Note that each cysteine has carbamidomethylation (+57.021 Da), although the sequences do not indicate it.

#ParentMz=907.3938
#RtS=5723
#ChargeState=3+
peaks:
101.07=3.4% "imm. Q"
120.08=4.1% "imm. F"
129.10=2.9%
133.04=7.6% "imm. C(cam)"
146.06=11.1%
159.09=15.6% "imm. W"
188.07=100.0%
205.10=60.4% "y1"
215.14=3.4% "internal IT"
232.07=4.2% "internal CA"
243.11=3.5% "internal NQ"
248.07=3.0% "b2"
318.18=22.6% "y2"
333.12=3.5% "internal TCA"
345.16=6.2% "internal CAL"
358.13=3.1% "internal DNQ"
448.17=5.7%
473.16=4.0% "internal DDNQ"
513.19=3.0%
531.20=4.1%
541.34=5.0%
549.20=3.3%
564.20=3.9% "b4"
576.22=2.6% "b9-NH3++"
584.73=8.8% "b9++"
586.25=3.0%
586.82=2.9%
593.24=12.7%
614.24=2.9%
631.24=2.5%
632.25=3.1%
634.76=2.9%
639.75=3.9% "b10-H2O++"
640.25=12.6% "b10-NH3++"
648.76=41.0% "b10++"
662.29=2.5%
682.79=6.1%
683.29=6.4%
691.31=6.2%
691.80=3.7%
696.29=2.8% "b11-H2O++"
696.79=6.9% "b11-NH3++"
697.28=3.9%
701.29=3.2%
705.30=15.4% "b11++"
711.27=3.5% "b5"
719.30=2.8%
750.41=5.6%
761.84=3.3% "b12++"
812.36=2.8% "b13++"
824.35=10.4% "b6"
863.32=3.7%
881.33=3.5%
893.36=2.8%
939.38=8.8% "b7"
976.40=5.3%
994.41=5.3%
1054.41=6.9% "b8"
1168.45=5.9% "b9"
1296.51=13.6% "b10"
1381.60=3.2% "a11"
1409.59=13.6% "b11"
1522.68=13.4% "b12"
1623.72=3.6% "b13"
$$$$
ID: SCCRFLDDNQIITSSGDTTCALW (high)
PTMs: only the fixed ones
Mass error: -3.0 ppm
Bonds covered: 13 of 22
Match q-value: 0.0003
Source protein: Guanine nucleotide-binding protein G(I)/G(S)/G(T) subunit beta-2 (GNB2, P62879)
Neutral mass: 2719.160 Da
Order not shown by the fragments: S1-C2, C3-R4, S14-A21

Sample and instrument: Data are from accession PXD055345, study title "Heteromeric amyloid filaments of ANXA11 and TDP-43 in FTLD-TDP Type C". Sampled organism(s): Homo sapiens. Experimental condition: material: prefrontal cortex, sarkosyl-insoluble filament extract; clinical group: FTLD-TDP type C; extract: sarkosyl-insoluble, chymotrypsin digest; fraction: 1. Cleaved with chymotrypsin. Spectra were recorded on Q Exactive Plus using HCD fragmentation.